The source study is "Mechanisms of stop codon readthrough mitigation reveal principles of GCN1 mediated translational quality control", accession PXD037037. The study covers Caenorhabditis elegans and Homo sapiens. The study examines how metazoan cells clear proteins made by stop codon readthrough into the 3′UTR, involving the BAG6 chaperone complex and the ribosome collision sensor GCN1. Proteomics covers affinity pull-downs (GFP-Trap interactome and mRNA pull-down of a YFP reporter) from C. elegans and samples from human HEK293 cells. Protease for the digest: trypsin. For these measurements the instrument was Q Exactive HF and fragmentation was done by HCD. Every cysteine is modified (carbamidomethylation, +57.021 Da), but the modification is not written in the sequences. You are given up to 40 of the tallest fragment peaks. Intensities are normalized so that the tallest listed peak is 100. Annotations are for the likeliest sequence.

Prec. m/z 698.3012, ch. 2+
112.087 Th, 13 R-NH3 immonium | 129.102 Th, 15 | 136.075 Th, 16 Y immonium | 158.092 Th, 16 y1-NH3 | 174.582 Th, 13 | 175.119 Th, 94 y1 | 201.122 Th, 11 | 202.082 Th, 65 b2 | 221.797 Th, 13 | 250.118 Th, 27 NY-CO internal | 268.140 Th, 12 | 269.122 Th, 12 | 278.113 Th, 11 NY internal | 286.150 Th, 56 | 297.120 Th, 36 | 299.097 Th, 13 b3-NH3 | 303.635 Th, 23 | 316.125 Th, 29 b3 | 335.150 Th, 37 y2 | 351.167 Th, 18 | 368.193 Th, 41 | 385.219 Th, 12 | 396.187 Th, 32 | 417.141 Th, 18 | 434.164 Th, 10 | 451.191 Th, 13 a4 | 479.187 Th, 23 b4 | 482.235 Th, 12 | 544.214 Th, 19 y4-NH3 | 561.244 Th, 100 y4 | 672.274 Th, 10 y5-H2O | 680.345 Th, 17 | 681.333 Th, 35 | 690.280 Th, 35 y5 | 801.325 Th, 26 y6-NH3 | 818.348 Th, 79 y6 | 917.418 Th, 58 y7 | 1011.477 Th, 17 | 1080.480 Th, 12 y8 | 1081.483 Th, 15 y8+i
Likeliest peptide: SNNYVQEPECR
P(correct): 99%
Formula: C56H86N18O22S
Monoisotopic mass: 1394.5885 Da
Backbone bonds with an ion: 8 of 10
From protein: Transcription termination factor 4, mitochondrial (MTERF4, Q7Z6M4)
Organism: Homo sapiens
Order taken from the database: S1-N2, P8-E9